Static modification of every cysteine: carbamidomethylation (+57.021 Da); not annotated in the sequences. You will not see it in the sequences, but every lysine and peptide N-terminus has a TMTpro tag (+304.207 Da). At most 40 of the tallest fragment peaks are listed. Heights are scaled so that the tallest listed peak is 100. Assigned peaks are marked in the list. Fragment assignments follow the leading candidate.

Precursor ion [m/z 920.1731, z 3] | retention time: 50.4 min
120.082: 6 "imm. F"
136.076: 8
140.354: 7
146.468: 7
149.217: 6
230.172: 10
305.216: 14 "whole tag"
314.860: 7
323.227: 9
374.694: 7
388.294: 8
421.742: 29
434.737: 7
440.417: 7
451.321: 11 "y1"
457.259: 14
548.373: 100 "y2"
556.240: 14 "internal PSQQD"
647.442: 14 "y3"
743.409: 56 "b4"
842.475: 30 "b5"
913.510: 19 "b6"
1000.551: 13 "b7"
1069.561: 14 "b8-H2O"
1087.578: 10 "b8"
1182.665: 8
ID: GFSFVASSLVQEPSQQDVPK
ID confidence: 0.90
Mods: only the fixed ones; Theoretical neutral mass: 2757.4834 Da; Precursor error: +5.1 ppm

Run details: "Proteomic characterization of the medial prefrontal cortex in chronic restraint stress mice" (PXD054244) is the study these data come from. The sample was sourced from Mus musculus. The peptides result from digestion with trypsin. Data acquired on Orbitrap Fusion Lumos.